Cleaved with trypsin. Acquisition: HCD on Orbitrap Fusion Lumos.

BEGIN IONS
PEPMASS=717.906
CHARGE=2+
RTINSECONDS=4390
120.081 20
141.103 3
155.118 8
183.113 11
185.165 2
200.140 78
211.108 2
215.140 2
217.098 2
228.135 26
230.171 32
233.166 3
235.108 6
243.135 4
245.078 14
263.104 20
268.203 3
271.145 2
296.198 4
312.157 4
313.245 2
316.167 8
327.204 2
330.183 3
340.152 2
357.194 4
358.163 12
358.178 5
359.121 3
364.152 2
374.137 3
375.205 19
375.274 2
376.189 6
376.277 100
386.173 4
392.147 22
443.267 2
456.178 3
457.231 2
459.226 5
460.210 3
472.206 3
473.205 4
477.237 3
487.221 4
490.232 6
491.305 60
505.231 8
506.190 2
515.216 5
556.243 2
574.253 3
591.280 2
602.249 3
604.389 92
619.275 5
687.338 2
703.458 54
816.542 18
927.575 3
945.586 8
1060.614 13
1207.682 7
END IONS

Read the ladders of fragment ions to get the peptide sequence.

Precursor record: m/z 717.906 | charge 2+ | neutral mass 1433.797 Da.

y ions in order from the C-terminus, measured from water plus a proton (19.018):
y1 376.277: +357.259 = K(+229.16)
y2 491.305: +115.028 = D
y3 604.389: +113.084 = L/I
y4 703.458: +99.069 = V
y5 816.542: +113.084 = L/I
y6 945.586: +129.044 = E
y7 1060.614: +115.028 = D
y8 1207.682: +147.068 = F
MH+ minus the last y ion: 227.12 = a mass that would fit A + R, or L/I + N, or Q + V

From a start of one proton (1.007), the b ions read from the N-terminal end:
b2 228.135: +227.128 = a mass that would fit A + R, or L/I + N, or Q + V
b3 375.205: +147.070 = F
b4 490.232: +115.027 = D
b5 619.275: +129.043 = E

Reading, N- to C-terminus: {227.128}FDELVLDK(tmt) (unresolved stretches are given as masses). L = Leu or Ile.

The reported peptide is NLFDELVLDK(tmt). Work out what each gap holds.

- NL: calculated 227.127, observed 227.128
Peptide mass: 1433.797 Da (calculated).

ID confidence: 99%
Fragment ions: [(376.28, "y1"), (604.39, "y3"), (200.14, "a2"), (491.31, "y2"), (703.46, "y4"), (230.17, "cleaved tag"), (228.14, "b2"), (392.15, "internal FDE"), (120.08, "Imm-F"), (263.10, "internal FD"), (375.21, "b3"), (816.54, "y5"), (245.08, "internal DE"), (1060.61, "y7"), (358.16, "internal DEL"), (505.23, "internal LFDE"), (945.59, "y6"), (1207.68, "y8"), (235.11, "internal FD-CO"), (490.23, "b4"), (376.19, "internal LFD"), (358.18, "b3-NH3"), (619.28, "b5"), (357.19, "b3-H2O"), (243.14, "internal EL"), (473.21, "b4-NH3"), (374.14, "internal FDE-H2O"), (927.58, "y6-H2O"), (602.25, "b5-NH3"), (591.28, "a5"), (457.23, "internal DELV"), (215.14, "internal EL-CO"), (340.15, "internal DEL-H2O"), (211.11, "b2-NH3")]